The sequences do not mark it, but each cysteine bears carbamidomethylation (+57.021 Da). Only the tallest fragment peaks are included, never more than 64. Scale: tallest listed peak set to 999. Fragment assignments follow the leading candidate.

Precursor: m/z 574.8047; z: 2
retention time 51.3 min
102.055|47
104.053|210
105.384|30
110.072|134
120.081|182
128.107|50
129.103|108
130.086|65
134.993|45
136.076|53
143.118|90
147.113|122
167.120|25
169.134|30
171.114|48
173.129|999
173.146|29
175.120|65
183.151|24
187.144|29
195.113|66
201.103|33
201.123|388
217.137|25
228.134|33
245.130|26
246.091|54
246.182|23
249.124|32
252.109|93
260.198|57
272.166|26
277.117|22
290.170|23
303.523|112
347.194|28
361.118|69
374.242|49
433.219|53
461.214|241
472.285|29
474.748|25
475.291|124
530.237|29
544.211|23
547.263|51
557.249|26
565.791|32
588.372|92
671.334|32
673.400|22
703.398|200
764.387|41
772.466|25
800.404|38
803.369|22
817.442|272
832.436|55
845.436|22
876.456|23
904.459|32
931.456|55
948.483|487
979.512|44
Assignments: [(147.11, "y1+"), (260.20, "y2+"), (374.24, "y3+"), (475.29, "y4+"), (588.37, "y5+"), (703.40, "y6+"), (817.44, "y7+"), (948.48, "y8+"), (474.75, "y8++"), (201.12, "b2+"), (129.10, "y1-H2O+"), (130.09, "y1-NH3+"), (931.46, "y8-NH3+"), (544.21, "b5-NH3+"), (173.13, "a2+"), (217.14, "internal IM-CO"), (228.13, "internal NL"), (245.13, "internal IM"), (246.09, "internal MN"), (361.12, "internal MND"), (104.05, "imm(M)")]
Peptide: SIMNDITNLK (confidence 99%)
Theoretical neutral mass: 1147.5907 Da
Precursor error: +3.6 ppm
Matched intensity: 62%
Cleavages seen: 8 of 9
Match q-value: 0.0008
Neutral mass: 1147.595 Da

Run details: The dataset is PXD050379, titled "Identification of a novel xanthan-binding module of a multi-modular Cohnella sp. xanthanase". The sample was taken from Cohnella sp. enzyme=trypsin. Spectra from Q Exactive HF, fragmentation method HCD.